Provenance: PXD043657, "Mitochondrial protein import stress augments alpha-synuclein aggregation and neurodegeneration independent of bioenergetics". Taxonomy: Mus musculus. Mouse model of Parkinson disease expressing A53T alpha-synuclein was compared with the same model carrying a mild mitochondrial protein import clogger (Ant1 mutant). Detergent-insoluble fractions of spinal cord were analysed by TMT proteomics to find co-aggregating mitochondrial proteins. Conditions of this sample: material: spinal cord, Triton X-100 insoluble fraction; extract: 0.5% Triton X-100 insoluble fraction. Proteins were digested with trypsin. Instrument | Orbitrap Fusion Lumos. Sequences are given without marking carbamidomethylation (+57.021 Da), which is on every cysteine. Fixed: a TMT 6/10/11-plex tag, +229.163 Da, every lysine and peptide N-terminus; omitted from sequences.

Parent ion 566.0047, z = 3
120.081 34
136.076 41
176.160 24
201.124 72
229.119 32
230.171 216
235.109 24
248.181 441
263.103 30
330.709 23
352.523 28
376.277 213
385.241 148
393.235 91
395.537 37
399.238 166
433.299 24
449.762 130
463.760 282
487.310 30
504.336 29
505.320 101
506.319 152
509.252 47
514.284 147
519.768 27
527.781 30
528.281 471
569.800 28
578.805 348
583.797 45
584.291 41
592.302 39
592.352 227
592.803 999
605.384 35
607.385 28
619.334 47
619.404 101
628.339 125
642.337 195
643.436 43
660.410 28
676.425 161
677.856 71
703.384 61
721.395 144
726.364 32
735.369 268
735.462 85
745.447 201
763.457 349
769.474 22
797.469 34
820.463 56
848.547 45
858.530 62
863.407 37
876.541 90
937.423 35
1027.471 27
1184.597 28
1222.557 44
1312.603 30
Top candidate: YILGSIVESEK (0.99)
Modifications: only the fixed ones | Chemical formula: C72[13C]8H132N14[15N]2O23 | Precursor error: +3.7 ppm | Intensity explained: 33% | Bond coverage: 10 of 10 | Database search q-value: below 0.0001 | Species: Mus musculus | Neutral mass: 1694.992 Da | Residues the ladder does not order: none
Assignments: 136.076 is Imm-Y | 230.171 is cleaved tag | 376.277 is y1 | 393.235 is b1 | 487.310 is y2-H2O | 505.320 is y2 | 506.319 is b2 | 592.352 is y3 | 619.404 is b3 | 676.425 is b4 | 703.384 is y4-H2O | 721.395 is y4 | 735.462 is a5 | 745.447 is b5-H2O | 763.457 is b5 | 820.463 is y5 | 848.547 is a6 | 858.530 is b6-H2O | 876.541 is b6